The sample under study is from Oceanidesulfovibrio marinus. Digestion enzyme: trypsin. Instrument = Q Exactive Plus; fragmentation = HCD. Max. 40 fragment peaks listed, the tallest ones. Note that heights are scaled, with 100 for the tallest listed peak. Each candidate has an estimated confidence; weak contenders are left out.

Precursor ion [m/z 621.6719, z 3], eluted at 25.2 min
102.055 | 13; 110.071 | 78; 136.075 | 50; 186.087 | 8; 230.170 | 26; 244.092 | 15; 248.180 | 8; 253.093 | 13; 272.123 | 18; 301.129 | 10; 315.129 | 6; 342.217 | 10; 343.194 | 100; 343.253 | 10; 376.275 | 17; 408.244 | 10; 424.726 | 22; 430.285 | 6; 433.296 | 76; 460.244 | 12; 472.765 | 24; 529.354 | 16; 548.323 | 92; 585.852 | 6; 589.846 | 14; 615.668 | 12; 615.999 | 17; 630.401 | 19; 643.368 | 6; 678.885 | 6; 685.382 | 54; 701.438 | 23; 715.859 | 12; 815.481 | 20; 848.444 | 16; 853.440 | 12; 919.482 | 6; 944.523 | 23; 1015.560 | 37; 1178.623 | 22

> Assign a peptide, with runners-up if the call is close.
* [TMT6plex]-LSVTANEAYHDGK[TMT6plex] (firm, 99%)

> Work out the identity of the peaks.
ion	m/z
immonium E	102.055
immonium H	110.071
immonium Y	136.075
internal AN	186.087
cleaved tag	230.170
internal NE	244.092
internal HD	253.093
internal YH	301.129
internal ANE	315.129
y4²⁺	343.194
b1	343.253
y1	376.275
y5²⁺	424.726
b2	430.285
y2	433.296
y6²⁺	460.244
b3	529.354
y3	548.323
parent-H2O³⁺	615.668
parent-NH3³⁺	615.999
b4	630.401
y4	685.382
b5	701.438
b11²⁺	715.859
b6	815.481
y5	848.444
y6	919.482
b7	944.523
b8	1015.560
b9	1178.623

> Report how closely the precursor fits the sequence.
The calculated value is m/z 621.6719, and the resulting error is -0.1 ppm.

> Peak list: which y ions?
y1, y2, y3, y4, y5 and y6.

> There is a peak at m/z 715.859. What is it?
At m/z 715.859: b11²⁺, corresponding to the first 11 residues (LSVTANEAYHD), charge 2+.

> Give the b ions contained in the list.
b1, b2, b3, b4, b5, b6, b7, b8, b9 and b11.